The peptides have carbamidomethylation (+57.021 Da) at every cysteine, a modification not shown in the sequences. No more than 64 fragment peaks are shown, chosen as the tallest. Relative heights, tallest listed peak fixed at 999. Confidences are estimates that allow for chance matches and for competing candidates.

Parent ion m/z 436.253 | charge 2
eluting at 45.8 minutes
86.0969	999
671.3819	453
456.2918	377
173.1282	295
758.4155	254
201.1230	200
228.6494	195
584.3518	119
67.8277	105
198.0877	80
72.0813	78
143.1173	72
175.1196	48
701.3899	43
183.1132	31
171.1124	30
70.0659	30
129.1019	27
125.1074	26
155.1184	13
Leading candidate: LSSGAPIAR
P(correct): 99%
Competing matches: none
Molecular formula: C37H66N12O12
Calculated mass: 870.4923 Da
Matched intensity: 86%
Measured neutral mass: 870.491 Da
Order not shown by the fragments: G4-A5, P6-A8
Ions assigned: imm(P) = 70.0659 | imm(L/I) = 86.0969 | a2 = 173.1282 | y1 = 175.1196 | b2-18 = 183.1132 | b2 = 201.1230 | y4^2 = 228.6494 | y4 = 456.2918 | y6 = 584.3518 | y7 = 671.3819 | y8 = 758.4155

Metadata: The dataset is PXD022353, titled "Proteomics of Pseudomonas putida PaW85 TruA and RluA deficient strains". In terms of species, the sample is from Pseudomonas putida KT2440. Recorded for this sample: strain: PaW85 (KT2440 isogenic); material: whole cells; genotype: wild type; medium: M9 glucose + casamino acids; time: mid-log phase. Digest: trypsin. Spectra from LTQ Orbitrap XL.